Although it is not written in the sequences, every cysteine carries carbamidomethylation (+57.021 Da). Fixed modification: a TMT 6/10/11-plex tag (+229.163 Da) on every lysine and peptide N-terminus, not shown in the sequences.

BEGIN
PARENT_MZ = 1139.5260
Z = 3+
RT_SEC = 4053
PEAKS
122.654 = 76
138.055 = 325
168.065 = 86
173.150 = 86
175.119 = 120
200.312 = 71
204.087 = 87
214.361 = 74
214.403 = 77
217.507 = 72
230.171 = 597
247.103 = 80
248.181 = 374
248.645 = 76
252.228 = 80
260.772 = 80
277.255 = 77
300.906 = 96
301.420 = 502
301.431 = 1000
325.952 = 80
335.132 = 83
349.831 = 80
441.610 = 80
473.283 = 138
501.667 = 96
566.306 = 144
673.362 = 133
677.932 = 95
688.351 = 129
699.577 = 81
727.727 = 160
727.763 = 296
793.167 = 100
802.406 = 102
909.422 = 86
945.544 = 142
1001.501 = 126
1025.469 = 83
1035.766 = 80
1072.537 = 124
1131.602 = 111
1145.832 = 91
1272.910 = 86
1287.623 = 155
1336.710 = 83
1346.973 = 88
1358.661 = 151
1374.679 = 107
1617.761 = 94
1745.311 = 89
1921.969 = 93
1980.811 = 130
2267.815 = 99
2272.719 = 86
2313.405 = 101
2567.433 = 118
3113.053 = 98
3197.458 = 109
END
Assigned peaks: 175.12 y1, 473.28 y4, 673.36 y6, 802.41 y7, 1001.50 y9, 1072.54 y10, 1287.62 y12, 1358.66 y13, 1617.76 y16, 945.54 b4, 1131.60 b6, 566.31 b6++, 1374.68 b8, 230.17 cleaved tag
Call: KQDDADQDM(ox)M(ox)MAGMASQAAQEAELNAR
Confidence: speculative
Competing matches: KQDDADQDM(ox)MM(ox)AGMASQAAQEAELNAR, speculative; KQDDADQDMM(ox)M(ox)AGMASQAAQEAELNAR, speculative
These differ only in where the modification sits.
From protein: Laminin subunit gamma-1 (Lamc1, P02468)
Taxon: Mus musculus

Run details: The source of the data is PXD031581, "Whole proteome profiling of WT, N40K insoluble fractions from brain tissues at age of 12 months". Taxonomy: Mus musculus. Recorded for this sample: run type: fraction series; material: hippocampus; time: 12 months of age; extract: RIPA-insoluble fraction (8 M urea, 2% SDS); tmt mix: wild type and N40K transgenic; fraction: 30. The peptides come from proteins digested with trypsin. MS2 spectra: HCD, acquired on Q Exactive HF.